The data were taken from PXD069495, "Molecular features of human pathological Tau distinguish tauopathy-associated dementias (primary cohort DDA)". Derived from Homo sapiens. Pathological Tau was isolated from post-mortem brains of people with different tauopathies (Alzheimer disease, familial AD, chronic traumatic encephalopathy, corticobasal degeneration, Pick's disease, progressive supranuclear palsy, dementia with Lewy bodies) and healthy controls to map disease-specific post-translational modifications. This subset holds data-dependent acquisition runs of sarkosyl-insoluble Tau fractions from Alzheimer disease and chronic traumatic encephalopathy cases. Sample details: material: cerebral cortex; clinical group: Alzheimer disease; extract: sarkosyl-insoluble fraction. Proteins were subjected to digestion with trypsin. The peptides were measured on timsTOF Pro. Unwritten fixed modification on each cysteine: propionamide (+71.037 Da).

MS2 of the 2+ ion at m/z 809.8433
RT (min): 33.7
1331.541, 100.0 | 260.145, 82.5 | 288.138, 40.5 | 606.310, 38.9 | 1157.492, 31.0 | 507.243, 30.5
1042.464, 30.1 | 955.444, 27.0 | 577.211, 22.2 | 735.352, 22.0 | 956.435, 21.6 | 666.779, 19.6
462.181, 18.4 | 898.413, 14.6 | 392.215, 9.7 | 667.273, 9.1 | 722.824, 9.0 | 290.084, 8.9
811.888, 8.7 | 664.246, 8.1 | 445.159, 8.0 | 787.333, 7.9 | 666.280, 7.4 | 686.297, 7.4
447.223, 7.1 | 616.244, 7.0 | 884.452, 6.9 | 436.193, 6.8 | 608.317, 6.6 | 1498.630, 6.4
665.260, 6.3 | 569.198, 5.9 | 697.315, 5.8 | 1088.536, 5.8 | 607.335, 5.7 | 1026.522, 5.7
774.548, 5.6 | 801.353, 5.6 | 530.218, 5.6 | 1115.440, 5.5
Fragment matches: 1331.541 -> y12; 260.145 -> a2; 288.138 -> b2; 606.310 -> y6; 1157.492 -> y11; 507.243 -> y5; 1042.464 -> y10; 955.444 -> y9; 577.211 -> b4; 735.352 -> y7; 462.181 -> b3; 898.413 -> y8; 392.215 -> y4; 722.824 -> y13^2; 664.246 -> b5; 666.280 -> y12^2
Best hit: CICN[+0.9840]SGYEVDSTGK (99%)
Modifications: deamidation on N4 | Elemental formula: C65H103N17O27S2 | Calculated mass: 1617.6651 Da | Mass error: +4.3 ppm | Explained intensity: 72% | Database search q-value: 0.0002 | Source protein: Fibrillin-1 (FBN1, P35555) | Taxon: Homo sapiens | Precursor neutral mass: 1617.672 Da